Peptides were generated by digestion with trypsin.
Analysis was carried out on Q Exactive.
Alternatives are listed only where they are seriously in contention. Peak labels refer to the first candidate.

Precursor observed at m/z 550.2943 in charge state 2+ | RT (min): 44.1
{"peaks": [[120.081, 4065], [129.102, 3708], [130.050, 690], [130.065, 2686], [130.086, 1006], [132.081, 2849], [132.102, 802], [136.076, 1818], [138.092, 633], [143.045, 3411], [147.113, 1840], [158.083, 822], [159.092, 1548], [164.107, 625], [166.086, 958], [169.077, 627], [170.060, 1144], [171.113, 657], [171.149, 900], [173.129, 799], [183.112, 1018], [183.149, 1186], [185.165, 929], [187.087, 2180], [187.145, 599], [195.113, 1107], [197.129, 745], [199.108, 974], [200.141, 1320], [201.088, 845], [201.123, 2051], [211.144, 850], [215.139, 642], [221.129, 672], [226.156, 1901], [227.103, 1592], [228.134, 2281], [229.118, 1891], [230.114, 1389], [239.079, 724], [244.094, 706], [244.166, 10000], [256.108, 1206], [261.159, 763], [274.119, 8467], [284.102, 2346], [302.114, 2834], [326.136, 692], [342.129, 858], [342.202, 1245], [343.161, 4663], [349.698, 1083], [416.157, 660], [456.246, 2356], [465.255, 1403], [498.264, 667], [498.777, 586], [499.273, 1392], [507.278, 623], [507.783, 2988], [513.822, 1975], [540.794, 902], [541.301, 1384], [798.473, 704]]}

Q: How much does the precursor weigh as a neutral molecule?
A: (m/z − 1.00728) × 2 = 1098.574 Da.

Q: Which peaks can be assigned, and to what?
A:
147.113: y1 +K
244.166: y2 +P
798.473: y7
302.114: b2 +DW
416.157: b3 +N
129.102: y1-18
130.086: y1-17
226.156: y2-18
284.102: b2-18
274.119: a2
342.202: int. IDL
343.161: int. NID
456.246: int. NIDL
159.092: imm. W

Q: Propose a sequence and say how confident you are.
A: DWNIDLVPK
ID confidence: 0.98

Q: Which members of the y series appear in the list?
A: y1, y2 and y7.